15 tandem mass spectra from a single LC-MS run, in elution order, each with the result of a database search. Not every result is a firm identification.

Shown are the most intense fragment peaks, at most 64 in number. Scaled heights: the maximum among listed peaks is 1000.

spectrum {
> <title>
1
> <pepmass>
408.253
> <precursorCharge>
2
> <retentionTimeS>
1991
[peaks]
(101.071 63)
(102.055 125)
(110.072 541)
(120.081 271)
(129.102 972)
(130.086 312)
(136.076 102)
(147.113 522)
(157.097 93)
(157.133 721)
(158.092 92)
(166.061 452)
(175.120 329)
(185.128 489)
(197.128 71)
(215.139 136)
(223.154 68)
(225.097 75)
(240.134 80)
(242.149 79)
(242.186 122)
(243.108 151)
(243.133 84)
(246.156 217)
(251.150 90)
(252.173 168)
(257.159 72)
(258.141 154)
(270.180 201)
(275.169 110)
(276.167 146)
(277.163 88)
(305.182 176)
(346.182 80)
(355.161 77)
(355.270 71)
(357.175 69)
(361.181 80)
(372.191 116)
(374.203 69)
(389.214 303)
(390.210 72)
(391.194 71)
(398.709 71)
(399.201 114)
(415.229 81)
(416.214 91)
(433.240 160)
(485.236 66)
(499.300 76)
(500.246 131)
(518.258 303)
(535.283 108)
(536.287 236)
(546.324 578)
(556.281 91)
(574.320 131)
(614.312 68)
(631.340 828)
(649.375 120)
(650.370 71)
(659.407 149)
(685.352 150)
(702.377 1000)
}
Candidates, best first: {"K(fo)IIQSAK": 0.55, "(fo)-KIIQSAK": 0.35}
Interpreted peaks (top candidate):
129.102	a1
546.324	y5
147.113	y1
130.086	y1-NH3
270.180	b2
305.182	y3
252.173	b2-H2O
433.240	y4
659.407	y6
242.186	a2
416.214	y4-NH3
415.229	y4-H2O
355.270	a3
101.071	imm Q

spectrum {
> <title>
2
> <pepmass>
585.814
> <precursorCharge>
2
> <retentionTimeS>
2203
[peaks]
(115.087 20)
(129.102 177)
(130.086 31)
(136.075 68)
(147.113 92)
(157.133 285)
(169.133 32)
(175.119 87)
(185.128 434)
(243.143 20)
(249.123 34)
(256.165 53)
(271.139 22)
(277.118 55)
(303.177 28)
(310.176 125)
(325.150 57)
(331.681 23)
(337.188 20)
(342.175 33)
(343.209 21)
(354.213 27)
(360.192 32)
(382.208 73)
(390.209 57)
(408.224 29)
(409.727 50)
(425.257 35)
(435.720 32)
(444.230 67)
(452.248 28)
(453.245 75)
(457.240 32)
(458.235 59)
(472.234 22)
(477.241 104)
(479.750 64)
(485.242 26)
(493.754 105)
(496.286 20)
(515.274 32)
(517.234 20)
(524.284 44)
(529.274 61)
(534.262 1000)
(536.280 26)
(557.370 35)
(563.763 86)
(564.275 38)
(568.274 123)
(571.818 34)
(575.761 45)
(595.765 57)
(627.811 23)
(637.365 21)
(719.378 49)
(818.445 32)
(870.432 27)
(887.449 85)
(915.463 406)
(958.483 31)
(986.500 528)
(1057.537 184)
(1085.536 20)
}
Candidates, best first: {"LAAD(-h2o)VGKGSSQR": 0.90}
Matched intensity: 67%
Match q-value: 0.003
Source protein: ADP/ATP translocase 1 (Slc25a4, P48962)
Organism: Mus musculus
Interpreted peaks:
534.262	y5
986.500	y10
185.128	b2
915.463	y9
157.133	a2
1057.537	y11
493.754	y10++
477.241	y4
175.119	y1
382.208	b9-H2O++
529.274	y11++
458.235	y9++
390.209	y3
325.150	int. AD(-h2o)VG
256.165	b3
409.727	y8++
719.378	y7
818.445	y8
360.192	y7++
303.177	y2
452.248	b5
485.242	y10-NH3++
331.681	y6++
637.365	b7
243.143	int. GKG
517.234	y5-NH3

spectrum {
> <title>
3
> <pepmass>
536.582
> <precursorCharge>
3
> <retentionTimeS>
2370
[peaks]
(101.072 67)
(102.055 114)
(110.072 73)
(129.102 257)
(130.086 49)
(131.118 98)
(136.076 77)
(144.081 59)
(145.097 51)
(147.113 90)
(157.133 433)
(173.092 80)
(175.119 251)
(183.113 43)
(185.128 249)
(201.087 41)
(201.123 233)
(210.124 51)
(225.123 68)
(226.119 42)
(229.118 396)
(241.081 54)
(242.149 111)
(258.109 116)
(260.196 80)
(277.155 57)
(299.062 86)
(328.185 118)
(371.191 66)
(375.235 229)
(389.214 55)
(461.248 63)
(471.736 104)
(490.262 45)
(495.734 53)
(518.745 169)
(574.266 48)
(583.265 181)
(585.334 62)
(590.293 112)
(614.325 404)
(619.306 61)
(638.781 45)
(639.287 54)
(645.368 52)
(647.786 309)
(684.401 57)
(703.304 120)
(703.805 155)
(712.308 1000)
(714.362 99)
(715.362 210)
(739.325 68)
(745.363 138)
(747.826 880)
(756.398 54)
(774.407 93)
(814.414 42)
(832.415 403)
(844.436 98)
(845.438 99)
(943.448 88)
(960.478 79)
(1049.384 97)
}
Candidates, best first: {"LAEEESC(cam)R(me)EDVTR": 0.75, "LAEEESC(cam)RE(me)DVTR": 0.10}
Source protein: Golgi apparatus protein 1 (Glg1, Q61543)
Organism: Mus musculus
Interpreted peaks (top candidate):
712.308	y11++
747.826	y12++
157.133	a2
647.786	y10++
175.119	y1
185.128	b2
201.123	int. VT
375.235	y3
583.265	y9++
518.745	y8++
703.805	y11-H2O++ 13C
703.304	y11-H2O++
102.055	imm E
173.092	int. AE-CO
619.306	y5
639.287	y10-H2O++ 13C
574.266	y9-H2O++
490.262	y4
638.781	y10-H2O++
183.113	int. VT-H2O
201.087	int. AE

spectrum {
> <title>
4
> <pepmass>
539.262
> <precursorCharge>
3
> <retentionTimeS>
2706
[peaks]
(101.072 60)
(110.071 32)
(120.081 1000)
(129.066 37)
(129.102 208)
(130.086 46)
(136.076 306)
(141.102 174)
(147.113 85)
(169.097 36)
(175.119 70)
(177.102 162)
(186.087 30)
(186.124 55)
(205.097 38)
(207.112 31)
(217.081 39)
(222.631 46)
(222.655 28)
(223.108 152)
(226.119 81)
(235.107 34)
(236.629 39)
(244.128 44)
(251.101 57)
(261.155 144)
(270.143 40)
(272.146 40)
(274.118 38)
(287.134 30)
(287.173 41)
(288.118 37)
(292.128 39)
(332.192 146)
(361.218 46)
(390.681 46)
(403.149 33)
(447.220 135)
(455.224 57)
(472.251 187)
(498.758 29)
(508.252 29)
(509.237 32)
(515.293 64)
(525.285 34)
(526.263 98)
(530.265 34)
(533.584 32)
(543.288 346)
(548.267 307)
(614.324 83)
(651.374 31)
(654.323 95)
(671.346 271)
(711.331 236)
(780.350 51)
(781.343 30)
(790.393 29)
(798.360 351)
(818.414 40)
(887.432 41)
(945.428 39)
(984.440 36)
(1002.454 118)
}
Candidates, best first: {"(cam)-KTGQAAGFSYTDANK": 0.70, "K(cam)TGQAAGFSYTDANK": 0.20}
Source protein: Cytochrome c, somatic (Cycs, P62897)
Organism: Mus musculus
Interpreted peaks (top candidate):
120.081	imm F
798.360	y7
543.288	b5
548.267	y5
136.076	imm Y
671.346	b7
711.331	y6
129.102	y1-H2O
472.251	b4
177.102	int. GF-CO
223.108	int. SY-CO
332.192	y3
261.155	y2
447.220	y4
1002.454	y9
526.263	b5-NH3
654.323	b7-NH3
147.113	y1
614.324	b6
515.293	a5
101.072	imm Q
455.224	b4-NH3
251.101	int. SY
186.124	b1
780.350	y7-H2O
390.681	y7-H2O++
130.086	y1-NH3
244.128	y2-NH3
887.432	b9-H2O
287.173	b2
272.146	b5++
270.143	b2-NH3
818.414	b8
236.629	b4++
945.428	y8
217.081	int. TD
292.128	int. GFS
205.097	int. GF
274.118	int. GFS-H2O
288.118	int. TDA
129.066	int. AG
984.440	y9-H2O
235.107	int. FS
533.584	precursor-NH3+++
207.112	int. FS-CO
186.087	int. GQ
781.343	y7-NH3
287.134	int. TGQ

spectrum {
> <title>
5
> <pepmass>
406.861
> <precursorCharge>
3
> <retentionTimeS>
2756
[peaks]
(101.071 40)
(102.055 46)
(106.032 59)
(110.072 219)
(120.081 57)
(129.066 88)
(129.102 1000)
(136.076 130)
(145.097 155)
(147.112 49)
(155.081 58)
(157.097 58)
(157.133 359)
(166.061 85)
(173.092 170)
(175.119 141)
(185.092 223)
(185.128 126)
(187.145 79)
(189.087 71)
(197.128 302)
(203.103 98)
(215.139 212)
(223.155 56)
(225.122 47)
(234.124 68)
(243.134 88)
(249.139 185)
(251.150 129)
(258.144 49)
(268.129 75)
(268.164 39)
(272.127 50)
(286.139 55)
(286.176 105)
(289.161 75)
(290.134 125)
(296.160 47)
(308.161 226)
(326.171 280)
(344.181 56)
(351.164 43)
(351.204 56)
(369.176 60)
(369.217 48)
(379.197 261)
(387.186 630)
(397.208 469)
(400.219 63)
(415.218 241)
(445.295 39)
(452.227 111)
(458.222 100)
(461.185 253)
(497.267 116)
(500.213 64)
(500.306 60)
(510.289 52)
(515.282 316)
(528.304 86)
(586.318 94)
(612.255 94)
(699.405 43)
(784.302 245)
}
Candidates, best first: {"ALLHGN(deam)C(cam)YNR": 0.95}
Matched intensity: 19%
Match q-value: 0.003
Source protein: Carnitine O-palmitoyltransferase 1, muscle isoform (Cpt1b, Q924X2)
Organism: Mus musculus
Interpreted peaks:
157.133	a2
461.185	y7++
784.302	y6
110.072	imm H
175.119	y1
136.076	imm Y
185.128	b2
452.227	y3
612.255	y4
289.161	y2

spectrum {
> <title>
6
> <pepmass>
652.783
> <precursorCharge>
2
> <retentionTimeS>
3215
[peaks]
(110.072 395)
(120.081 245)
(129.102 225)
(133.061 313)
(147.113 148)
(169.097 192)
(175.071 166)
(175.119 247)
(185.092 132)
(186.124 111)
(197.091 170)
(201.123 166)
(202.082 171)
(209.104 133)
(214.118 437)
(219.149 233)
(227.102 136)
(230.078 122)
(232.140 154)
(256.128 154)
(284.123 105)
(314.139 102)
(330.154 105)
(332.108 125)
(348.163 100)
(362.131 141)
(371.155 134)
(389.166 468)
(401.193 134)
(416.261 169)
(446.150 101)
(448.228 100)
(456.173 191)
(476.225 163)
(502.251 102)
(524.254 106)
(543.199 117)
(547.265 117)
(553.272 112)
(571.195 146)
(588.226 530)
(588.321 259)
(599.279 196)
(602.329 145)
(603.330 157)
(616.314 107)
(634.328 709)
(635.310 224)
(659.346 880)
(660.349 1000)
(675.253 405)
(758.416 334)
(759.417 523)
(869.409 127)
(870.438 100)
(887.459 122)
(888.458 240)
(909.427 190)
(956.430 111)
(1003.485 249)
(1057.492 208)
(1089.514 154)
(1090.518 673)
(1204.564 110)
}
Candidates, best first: {"SSVDIQSPEGGDN": 0.99}
Matched intensity: 18%
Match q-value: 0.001
Source protein: Glycophorin-A (Gypa, P14220)
Organism: Mus musculus
Termini: one end was not made by the enzyme
Interpreted peaks:
588.226	y6
389.166	b4
675.253	y7
133.061	y1
175.071	b2
256.128	b3-H2O
571.195	y6-NH3
362.131	y4
371.155	b4-H2O
230.078	y2-H2O
502.251	b5

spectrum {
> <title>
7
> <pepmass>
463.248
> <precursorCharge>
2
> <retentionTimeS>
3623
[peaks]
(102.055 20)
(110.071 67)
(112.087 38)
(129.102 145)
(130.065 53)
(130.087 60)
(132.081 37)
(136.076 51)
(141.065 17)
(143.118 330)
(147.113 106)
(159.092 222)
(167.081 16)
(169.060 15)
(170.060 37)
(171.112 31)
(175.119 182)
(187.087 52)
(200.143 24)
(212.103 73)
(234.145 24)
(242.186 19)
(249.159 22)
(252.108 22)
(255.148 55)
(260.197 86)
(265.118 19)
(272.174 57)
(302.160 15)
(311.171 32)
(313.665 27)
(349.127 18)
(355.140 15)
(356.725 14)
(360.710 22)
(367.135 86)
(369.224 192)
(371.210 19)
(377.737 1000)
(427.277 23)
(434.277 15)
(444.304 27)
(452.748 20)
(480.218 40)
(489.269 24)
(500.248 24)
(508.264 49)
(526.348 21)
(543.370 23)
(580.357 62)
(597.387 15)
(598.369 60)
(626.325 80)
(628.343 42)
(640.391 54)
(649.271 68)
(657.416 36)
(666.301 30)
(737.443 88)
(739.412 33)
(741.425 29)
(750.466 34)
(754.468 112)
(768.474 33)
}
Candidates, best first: {"WLHNDLK": 0.85}
Matched intensity: 23%
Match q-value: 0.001
Source protein: NADH-ubiquinone oxidoreductase 75 kDa subunit, mitochondrial (Ndufs1, Q91VD9)
Organism: Mus musculus
Termini: one end was not made by the enzyme
Interpreted peaks:
159.092	imm W
129.102	y1-H2O
147.113	y1
260.197	y2
626.325	y5
649.271	b5-NH3
110.071	imm H
130.087	y1-NH3
272.174	a2
739.412	y6
666.301	b5
313.665	y5++
489.269	y4
242.186	y2-H2O

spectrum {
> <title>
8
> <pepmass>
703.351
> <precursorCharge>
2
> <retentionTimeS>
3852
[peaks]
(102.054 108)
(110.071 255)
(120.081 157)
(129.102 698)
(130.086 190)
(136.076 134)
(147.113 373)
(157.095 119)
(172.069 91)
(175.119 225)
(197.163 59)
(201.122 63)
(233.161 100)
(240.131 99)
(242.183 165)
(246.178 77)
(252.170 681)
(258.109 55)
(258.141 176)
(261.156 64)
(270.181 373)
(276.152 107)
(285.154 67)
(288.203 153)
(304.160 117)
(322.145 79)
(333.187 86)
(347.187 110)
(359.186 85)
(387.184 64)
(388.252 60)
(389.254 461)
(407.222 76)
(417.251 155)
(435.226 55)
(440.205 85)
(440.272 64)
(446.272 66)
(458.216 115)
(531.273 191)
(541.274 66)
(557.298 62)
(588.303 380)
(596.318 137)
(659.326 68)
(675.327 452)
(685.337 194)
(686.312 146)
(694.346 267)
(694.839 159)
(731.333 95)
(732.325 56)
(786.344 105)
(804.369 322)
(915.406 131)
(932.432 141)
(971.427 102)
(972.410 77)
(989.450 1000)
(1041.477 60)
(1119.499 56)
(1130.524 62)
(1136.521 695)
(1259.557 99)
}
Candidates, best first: {"K(fo)LFGQESGPSAEK": 0.45, "(fo)-KLFGQESGPSAEK": 0.45}
Source protein: FUN14 domain-containing protein 2 (Fundc2, Q9D6K8)
Organism: Mus musculus
Interpreted peaks (top candidate):
989.450	y10
129.102	a1
1136.521	y11
252.170	b2-H2O
389.254	a3
675.327	y7
588.303	y6
147.113	y1
270.181	b2
804.369	y8
694.346	precursor-H2O++
531.273	y5
130.086	y1-NH3
258.141	y2-H2O
242.183	a2
694.839	precursor-NH3++
120.081	imm F
417.251	b3
932.432	y9
915.406	y9-NH3
347.187	y3
102.054	imm E
276.152	y2
971.427	y10-H2O
972.410	y10-NH3
1119.499	y11-NH3
258.109	int. QE

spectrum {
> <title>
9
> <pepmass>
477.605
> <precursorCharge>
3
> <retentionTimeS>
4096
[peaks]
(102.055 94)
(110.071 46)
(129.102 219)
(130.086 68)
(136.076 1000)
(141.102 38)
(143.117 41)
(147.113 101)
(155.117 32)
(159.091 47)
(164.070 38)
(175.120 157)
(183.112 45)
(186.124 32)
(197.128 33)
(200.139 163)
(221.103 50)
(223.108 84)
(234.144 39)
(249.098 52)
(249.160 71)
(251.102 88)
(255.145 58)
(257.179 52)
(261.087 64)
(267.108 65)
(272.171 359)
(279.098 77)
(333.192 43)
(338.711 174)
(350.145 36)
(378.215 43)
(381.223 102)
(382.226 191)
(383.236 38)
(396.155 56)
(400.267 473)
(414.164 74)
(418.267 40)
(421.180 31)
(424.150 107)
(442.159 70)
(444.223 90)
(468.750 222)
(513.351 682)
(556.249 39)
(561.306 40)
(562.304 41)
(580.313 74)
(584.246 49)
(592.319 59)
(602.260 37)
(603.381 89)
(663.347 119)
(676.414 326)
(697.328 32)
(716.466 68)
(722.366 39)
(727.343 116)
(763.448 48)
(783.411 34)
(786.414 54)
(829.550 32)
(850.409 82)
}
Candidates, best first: {"EHTAYLIK(cam)ALSK": 0.75}
Interpreted peaks:
136.076	imm Y
129.102	y1-H2O
147.113	y1
102.055	a1
603.381	y5
716.466	y6
130.086	y1-NH3
267.108	b2
249.098	b2-H2O
584.246	b5-H2O
110.071	imm H
418.267	y4
234.144	y2
602.260	b5
350.145	b3-H2O
829.550	y7
697.328	b6-H2O
421.180	b4-H2O

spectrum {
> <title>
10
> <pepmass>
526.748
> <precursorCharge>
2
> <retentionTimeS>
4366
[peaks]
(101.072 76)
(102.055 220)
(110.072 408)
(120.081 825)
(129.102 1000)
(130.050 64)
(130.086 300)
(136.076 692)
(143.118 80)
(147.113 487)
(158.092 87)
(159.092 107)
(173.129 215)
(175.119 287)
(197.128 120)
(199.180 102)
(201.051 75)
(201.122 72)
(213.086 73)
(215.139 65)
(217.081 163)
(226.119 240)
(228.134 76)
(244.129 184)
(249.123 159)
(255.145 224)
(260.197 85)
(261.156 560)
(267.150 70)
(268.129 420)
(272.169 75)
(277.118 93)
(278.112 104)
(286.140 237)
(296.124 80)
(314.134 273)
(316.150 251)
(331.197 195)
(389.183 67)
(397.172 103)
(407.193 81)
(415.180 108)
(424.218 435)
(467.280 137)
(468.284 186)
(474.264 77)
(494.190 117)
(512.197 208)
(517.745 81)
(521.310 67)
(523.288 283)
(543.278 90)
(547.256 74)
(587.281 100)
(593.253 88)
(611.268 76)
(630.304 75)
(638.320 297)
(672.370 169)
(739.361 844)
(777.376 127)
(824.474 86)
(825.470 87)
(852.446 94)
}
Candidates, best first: {"(fo)-DGLTDVYNK": 0.90}
Matched intensity: 53%
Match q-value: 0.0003
Source protein: Acetyl-CoA acetyltransferase, mitochondrial (Acat1, Q8QZT1)
Organism: Mus musculus
Interpreted peaks:
129.102	y1-H2O
739.361	y6
136.076	imm Y
261.156	y2
147.113	y1
424.218	y3
130.086	y1-NH3
523.288	y4
314.134	b3
316.150	int. TDV
286.140	a3
512.197	b5-H2O
244.129	y2-NH3
217.081	int. TD
197.128	int. LT-H2O
415.180	b4
278.112	int. YN
397.172	b4-H2O
852.446	y7
407.193	y3-NH3
517.745	precursor-H2O++
296.124	b3-H2O
611.268	b6-H2O
201.051	b2
215.139	int. LT

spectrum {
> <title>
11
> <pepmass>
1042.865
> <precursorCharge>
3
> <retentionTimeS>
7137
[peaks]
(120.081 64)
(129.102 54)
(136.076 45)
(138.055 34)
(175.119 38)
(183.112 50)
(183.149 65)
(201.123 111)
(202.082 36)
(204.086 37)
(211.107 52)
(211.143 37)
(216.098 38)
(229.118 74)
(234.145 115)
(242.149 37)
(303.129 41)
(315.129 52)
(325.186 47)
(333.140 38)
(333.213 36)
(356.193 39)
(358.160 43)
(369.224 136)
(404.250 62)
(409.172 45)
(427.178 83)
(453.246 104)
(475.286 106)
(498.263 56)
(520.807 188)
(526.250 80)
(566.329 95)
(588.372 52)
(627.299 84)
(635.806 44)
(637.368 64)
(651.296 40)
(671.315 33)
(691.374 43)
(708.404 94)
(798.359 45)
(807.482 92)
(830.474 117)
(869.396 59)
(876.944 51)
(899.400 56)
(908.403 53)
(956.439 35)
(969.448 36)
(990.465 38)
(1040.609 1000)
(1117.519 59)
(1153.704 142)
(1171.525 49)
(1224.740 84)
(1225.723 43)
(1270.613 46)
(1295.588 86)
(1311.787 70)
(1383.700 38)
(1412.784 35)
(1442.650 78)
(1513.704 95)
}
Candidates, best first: {"EVESVTPEHC(pam)IFASNTSALPINQIAAVSK": 0.70}
Interpreted peaks:
1040.609	y10
520.807	y10++
1153.704	y11
830.474	y8
234.145	y2
201.123	a2
475.286	y5
453.246	int. PINQ
566.329	int. PINQI
1513.704	b13
1295.588	b11
627.299	b6-H2O
1224.740	y12
427.178	b4-H2O
526.250	b5-H2O
1442.650	b12
229.118	b2
183.149	int. LP-CO
637.368	int. PINQIA
120.081	imm F
404.250	y4
899.400	b16-H2O++
129.102	y1-H2O
908.403	b16++
588.372	y6
211.107	b2-H2O
325.186	int. PIN
798.359	int. PEHC(pam)IF
358.160	b3
303.129	int. SNT
651.296	int. PEHC(pam)I
356.193	int. INQ
216.098	int. NT
242.149	int. QI
211.143	int. LP
333.213	y3
202.082	int. SN

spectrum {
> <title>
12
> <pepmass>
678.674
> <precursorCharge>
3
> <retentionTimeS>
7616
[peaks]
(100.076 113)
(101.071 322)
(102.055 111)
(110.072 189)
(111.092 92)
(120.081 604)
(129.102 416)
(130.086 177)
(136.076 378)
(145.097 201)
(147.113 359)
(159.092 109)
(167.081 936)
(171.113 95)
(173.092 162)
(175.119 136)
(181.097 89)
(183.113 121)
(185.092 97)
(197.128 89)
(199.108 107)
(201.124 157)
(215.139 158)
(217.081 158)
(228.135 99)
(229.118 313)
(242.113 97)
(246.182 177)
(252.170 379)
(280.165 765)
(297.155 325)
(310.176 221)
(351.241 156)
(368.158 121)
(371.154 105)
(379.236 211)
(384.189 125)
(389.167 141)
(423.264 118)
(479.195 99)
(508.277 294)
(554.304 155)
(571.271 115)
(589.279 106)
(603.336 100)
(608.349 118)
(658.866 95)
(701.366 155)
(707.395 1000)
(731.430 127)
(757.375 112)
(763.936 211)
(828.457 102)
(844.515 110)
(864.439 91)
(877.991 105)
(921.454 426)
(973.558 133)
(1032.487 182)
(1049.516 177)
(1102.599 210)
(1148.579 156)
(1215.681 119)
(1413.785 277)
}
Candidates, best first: {"ATSEISPAQVQGYFMLYK via the M+1 peak": 0.99}
Matched intensity: 42%
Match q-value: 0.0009
Source protein: Mitochondrial chaperone BCS1 (Bcs1l, Q9CZP5)
Organism: Mus musculus
Interpreted peaks:
120.081	imm F
921.454	y7
129.102	y1-H2O
136.076	imm Y
147.113	y1
297.155	int. PAQ
101.071	imm Q
310.176	y2
145.097	a2
1032.487	y8-NH3
130.086	y1-NH3
1049.516	y8
173.092	b2
1148.579	y9
554.304	y4
701.366	y5
389.167	b4
384.189	int. SPAQ
368.158	int. GYF
423.264	y3
571.271	b6-H2O
757.375	b8
102.055	imm E
589.279	b6
371.154	b4-H2O
242.113	b3-H2O
864.439	y6

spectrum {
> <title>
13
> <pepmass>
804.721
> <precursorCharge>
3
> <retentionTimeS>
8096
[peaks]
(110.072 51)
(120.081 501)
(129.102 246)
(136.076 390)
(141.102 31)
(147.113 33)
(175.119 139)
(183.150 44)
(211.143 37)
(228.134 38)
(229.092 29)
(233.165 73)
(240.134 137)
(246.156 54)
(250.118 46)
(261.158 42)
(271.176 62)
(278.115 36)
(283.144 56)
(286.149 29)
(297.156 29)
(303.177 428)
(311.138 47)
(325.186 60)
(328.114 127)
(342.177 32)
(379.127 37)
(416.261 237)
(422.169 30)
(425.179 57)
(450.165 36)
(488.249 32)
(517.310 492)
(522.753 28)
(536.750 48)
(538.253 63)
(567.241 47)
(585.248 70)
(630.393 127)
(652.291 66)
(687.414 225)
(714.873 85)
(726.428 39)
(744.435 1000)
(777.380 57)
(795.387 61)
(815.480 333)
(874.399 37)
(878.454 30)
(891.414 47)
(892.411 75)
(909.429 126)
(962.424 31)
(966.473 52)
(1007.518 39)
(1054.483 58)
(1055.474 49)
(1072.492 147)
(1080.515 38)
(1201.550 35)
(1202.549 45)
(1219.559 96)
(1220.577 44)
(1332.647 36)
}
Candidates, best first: {"EKPDDPLNYFIGGC(triox)AGGLTLGAR": 0.90}
Matched intensity: 87%
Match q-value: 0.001
Source protein: NADH dehydrogenase [ubiquinone] 1 alpha subcomplex subunit 11 (Ndufa11, Q9D8B4)
Organism: Mus musculus
Interpreted peaks:
744.435	y8
120.081	imm F
517.310	y5
303.177	y3
136.076	imm Y
815.480	y9
416.261	y4
687.414	y7
1072.492	b9
175.119	y1
240.134	b2-H2O
630.393	y6
328.114	int. PDD
909.429	b8
1219.559	b10
892.411	b8-NH3
233.165	int. FI-CO
585.248	b5
652.291	int. PDDPLN
538.253	int. PDDPL
795.387	b7
325.186	int. PLN
1054.483	b9-H2O
425.179	int. NYF
777.380	b7-H2O
283.144	int. YF-CO
246.156	y2
966.473	y10
536.750	b9++
567.241	b5-H2O
891.414	b8-H2O
311.138	int. YF
250.118	int. NY-CO
1202.549	b10-H2O 13C
183.150	int. PL-CO
261.158	int. FI
726.428	y8-H2O
1080.515	y12
228.134	int. LN
379.127	int. IGGC(triox)
211.143	int. PL
278.115	int. NY
1332.647	b11
1201.550	b10-H2O
488.249	int. PLNY
286.149	y3-NH3

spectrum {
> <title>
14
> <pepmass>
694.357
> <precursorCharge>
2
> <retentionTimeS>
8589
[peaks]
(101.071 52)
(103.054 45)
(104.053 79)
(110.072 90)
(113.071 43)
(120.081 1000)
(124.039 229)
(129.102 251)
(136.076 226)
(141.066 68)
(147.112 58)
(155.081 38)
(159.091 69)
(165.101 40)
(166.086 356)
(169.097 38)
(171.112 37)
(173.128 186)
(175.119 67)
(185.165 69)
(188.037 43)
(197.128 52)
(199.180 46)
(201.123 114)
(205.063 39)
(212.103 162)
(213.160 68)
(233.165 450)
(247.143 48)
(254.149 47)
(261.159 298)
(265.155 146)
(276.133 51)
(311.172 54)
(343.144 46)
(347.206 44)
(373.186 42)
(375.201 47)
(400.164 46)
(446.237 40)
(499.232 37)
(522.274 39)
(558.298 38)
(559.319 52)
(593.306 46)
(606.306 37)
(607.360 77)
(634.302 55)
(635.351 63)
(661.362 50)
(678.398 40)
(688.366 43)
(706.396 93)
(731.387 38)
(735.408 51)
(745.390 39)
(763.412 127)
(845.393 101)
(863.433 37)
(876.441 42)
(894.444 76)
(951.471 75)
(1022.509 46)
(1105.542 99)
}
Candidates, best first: {"FLFGGLAGMGATVF": 0.99}
Matched intensity: 57%
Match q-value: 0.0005
Source protein: Mitochondrial 2-oxoglutarate/malate carrier protein (Slc25a11, Q9CR62)
Organism: Mus musculus
Termini: one end was not made by the enzyme
Interpreted peaks:
120.081	imm F
233.165	a2
166.086	y1
261.159	b2
173.128	int. TV-CO
265.155	y2
763.412	b8
201.123	int. TV
1105.542	b12-H2O
706.396	b7
104.053	imm M
607.360	a6
894.444	b9
951.471	b10
635.351	b6
247.143	y2-H2O
375.201	int. LFGG
1022.509	b11
876.441	b9-H2O
373.186	int. LAGM
678.398	a7
522.274	b5
745.390	b8-H2O
171.112	int. GL

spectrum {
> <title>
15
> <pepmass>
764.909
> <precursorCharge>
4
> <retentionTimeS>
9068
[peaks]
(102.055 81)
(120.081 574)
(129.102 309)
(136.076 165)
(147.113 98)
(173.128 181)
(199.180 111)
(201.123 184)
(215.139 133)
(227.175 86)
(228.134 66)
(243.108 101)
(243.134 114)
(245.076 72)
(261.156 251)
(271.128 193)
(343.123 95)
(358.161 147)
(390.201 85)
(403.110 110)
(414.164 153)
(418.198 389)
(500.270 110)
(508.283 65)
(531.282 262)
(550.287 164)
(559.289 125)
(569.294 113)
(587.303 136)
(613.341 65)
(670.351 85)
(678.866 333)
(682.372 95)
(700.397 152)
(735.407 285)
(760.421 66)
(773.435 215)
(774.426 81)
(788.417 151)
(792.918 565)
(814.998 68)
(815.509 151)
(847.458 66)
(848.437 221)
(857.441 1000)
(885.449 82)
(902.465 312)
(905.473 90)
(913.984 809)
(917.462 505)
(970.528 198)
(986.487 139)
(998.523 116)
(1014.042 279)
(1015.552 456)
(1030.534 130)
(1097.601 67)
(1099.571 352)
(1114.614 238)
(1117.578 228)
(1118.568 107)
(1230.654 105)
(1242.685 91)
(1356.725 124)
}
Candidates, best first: {"(fo)-ELFLKEEISLLEDLNQVIENRLENK": 0.90}
Matched intensity: 86%
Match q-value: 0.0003
Source protein: Sarcalumenin (Srl, Q7TQ48)
Organism: Mus musculus
Interpreted peaks:
857.441	y14++
913.984	y15++
120.081	imm F
792.918	y13++
917.462	b7
1015.552	y8
418.198	b3
1099.571	b9-H2O
678.866	y11++
902.465	y7
129.102	y1-H2O
735.407	y12++
1014.042	y17++
531.282	b4
261.156	y2
1114.614	y9
1117.578	b9
848.437	y14-H2O++
773.435	y6
970.528	y16++
271.128	b2
201.123	int. IS
173.128	int. IS-CO
550.287	b9-H2O++
788.417	b6
358.161	int. LED
1030.534	b8
559.289	b9++
1356.725	y11
998.523	y8-NH3
243.134	a2
199.180	int. LL-CO
500.270	int. LKEE
1230.654	b10
243.108	int. NQ
147.113	y1
1242.685	y10
905.473	y15-NH3++
227.175	int. LL
390.201	y3
670.351	y11-NH3++
885.449	y7-NH3
102.055	imm E
245.076	int. ED
1097.601	y9-NH3
228.134	int. LN
760.421	a6
508.283	y8++

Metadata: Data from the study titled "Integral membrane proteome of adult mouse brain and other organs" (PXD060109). The sample derives from Mus musculus. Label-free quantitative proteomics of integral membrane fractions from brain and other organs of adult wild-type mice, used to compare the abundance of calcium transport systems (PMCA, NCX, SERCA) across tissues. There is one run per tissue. Sample details: genotype: wild type; material: heart; extract: integral membrane fraction (carbonate-extracted); time: adult. Proteolysis: trypsin.